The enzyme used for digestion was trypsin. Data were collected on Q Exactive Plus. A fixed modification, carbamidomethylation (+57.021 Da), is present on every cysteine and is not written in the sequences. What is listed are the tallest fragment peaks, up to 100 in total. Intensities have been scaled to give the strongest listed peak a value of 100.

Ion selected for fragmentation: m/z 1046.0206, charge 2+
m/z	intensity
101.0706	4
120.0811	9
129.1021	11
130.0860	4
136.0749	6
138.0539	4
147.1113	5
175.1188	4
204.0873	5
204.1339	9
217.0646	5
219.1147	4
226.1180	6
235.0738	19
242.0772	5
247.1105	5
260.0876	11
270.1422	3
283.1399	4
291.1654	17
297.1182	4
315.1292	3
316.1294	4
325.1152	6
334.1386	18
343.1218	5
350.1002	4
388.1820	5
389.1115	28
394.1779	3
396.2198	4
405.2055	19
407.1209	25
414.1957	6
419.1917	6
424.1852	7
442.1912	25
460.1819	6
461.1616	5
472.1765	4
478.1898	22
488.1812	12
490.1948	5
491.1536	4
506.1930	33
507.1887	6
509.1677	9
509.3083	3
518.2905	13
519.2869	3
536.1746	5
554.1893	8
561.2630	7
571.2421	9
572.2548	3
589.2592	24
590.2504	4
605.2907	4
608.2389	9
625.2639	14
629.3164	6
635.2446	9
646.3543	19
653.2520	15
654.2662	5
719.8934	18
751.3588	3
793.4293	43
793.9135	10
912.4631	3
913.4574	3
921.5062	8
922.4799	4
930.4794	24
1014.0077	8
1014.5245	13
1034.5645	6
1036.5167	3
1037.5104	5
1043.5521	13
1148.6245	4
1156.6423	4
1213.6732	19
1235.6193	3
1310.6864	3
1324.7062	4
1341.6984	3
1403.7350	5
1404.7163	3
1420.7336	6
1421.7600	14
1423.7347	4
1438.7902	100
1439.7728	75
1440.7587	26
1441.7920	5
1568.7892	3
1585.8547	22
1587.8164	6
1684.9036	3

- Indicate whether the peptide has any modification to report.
  Yes, oxidation on M4.

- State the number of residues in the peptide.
  Residues: 19.

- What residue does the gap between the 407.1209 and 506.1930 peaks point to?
  Delta = 99.0721; match: valine (V) (residue mass 99.0684).

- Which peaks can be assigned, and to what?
  101.0706 = imm Q; 120.0811 = imm F; 129.1021 = y1-H2O; 130.0860 = y1-NH3; 147.1113 = y1; 204.1339 = y2; 217.0646 = internal SM[Oxidation]-H2O; 219.1147 = internal M[Oxidation]V-CO; 226.1180 = internal PQ; 235.0738 = internal SM[Oxidation]; 242.0772 = b3-H2O; 247.1105 = internal M[Oxidation]V; 260.0876 = b3; 283.1399 = internal PQG; 291.1654 = y3; 343.1218 = b4-CH4SO; 350.1002 = internal DSM[Oxidation]; 388.1820 = y4-NH3; 389.1115 = b4-H2O; 394.1779 = internal M[Oxidation]VF; 405.2055 = y4; 407.1209 = b4; 442.1912 = b5-CH4SO; 488.1812 = b5-H2O; 506.1930 = b5; 509.3083 = internal PQGLL; 518.2905 = y5; 589.2592 = b6-CH4SO; 625.2639 = a6; 629.3164 = y6-NH3; 635.2446 = b6-H2O; 646.3543 = y6; 653.2520 = b6; 719.8934 = y13 2+; 793.4293 = y7; 912.4631 = y8-H2O; 913.4574 = y8-NH3; 930.4794 = y8; 1037.5104 = precursor-NH3 2+; 1043.5521 = y9; 1156.6423 = y10; 1213.6732 = y11; 1324.7062 = y12-NH3; 1421.7600 = y13-NH3; 1438.7902 = y13; 1585.8547 = y14; 1684.9036 = y15

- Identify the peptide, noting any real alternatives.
  GDSM[Oxidation]VFPQGLLHFQLNSGK (confidence 99%)

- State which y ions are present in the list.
  y1, y2, y3, y4, y5, y6, y7, y8, y9, y10, y11, y13, y14 and y15.